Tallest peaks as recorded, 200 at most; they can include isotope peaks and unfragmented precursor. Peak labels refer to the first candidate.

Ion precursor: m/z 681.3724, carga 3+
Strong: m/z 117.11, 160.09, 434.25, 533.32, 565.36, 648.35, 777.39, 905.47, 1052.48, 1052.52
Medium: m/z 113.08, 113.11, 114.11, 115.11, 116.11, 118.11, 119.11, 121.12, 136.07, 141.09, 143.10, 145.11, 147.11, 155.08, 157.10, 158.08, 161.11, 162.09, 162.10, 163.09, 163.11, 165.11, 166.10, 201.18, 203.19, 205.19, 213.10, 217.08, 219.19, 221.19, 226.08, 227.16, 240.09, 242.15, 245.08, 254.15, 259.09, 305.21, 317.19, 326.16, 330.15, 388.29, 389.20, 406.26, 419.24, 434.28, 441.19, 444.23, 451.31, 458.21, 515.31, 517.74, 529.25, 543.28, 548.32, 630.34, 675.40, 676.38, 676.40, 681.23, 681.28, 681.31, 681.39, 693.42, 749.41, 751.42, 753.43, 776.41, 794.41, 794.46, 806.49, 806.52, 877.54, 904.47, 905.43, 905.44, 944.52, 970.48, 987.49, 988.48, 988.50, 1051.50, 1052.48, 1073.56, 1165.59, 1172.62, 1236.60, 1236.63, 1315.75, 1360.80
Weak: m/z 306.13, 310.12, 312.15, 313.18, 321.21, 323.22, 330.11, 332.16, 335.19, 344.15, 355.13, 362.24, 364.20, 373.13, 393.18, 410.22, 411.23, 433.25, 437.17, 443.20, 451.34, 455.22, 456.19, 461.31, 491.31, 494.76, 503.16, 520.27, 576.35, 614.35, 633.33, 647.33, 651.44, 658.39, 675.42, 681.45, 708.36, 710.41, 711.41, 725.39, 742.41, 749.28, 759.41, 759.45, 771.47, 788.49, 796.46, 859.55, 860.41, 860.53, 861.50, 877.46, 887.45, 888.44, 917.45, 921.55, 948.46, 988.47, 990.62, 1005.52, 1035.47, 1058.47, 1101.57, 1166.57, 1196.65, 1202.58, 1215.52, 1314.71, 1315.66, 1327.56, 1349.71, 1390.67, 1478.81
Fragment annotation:
113.11 reporter
114.11 reporter
115.11 reporter
116.11 reporter
117.11 reporter
118.11 reporter
119.11 reporter
121.12 reporter
313.18 internal-AIQ
332.16 internal-M(+15.99)LA
406.26 a1
434.25 b1
434.28 y1-NH3
451.31 y1
515.31 b2-H2O
533.32 b2
548.32 y2-NH3
565.36 y2
630.34 b3-H2O
648.35 b3
675.40 y3-H2O
676.40 y3-NH3
693.42 y3
777.39 b4
788.49 y4-H2O
806.49 y4
877.46 a5
877.54 y5
887.45 b5-H2O
905.44 b5
990.62 y6
1035.47 b6-NH3
1052.48 b6
1101.57 b7-CH4SO
1236.60 b8
Best match: (+304.21)-EVDEQM(+15.99)LAIQNK(+304.21), 0.99
Molecular formula: C73[13C]14H148N22[15N]2O29S; Monoisotopic mass: 2041.0975 Da; Mass error: -1.0 ppm; Bonds covered: 11 of 11; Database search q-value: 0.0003; From protein: Tubulin beta-6 chain (Tubb6, Q922F4); Position in protein: 325-336; Species: Mus musculus; Precursor neutral mass: 2041.095 Da

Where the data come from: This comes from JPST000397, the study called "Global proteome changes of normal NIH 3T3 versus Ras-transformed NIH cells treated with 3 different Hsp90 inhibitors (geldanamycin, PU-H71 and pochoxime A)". Organism: Mus musculus. Experimental condition: material: cultured fibroblast cells; time: 24 h treatment; medium: DMEM with 10% fetal bovine serum; mixed in run: normal NIH-3T3 and Ras-transformed NIH-3T3 cells treated with vehicle (DMSO), geldanamycin, PU-H71 or pochoxime A. Digestion enzyme: trypsin. What were the spectra measured on? TripleTOF 5600.